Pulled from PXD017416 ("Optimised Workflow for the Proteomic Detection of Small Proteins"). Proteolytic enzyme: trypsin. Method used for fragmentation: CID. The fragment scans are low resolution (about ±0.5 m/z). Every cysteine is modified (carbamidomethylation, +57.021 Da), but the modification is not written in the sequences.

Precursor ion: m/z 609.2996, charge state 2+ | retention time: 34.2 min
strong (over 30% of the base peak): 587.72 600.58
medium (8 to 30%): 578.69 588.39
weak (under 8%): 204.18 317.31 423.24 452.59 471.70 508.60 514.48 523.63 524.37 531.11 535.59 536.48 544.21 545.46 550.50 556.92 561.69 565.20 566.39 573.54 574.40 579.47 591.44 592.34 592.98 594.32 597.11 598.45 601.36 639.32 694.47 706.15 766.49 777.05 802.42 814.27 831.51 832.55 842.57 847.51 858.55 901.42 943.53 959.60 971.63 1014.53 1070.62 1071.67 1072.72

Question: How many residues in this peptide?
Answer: Residue count: 10.

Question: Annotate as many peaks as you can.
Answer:
mz,ion
694.47,y6
831.51,y7
959.60,y8
901.42,b7
1014.53,b8
600.58,parent-18^2
832.55,y7 13C

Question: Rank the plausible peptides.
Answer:
#1 (+43.01)-SQQHDYVIGK | 0.85

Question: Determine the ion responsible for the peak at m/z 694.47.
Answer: Peak m/z 694.47 -> y6: the last 6 residues (DYVIGK), charge 1+.

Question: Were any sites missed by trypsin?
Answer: There are none.

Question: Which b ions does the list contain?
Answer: b7 and b8.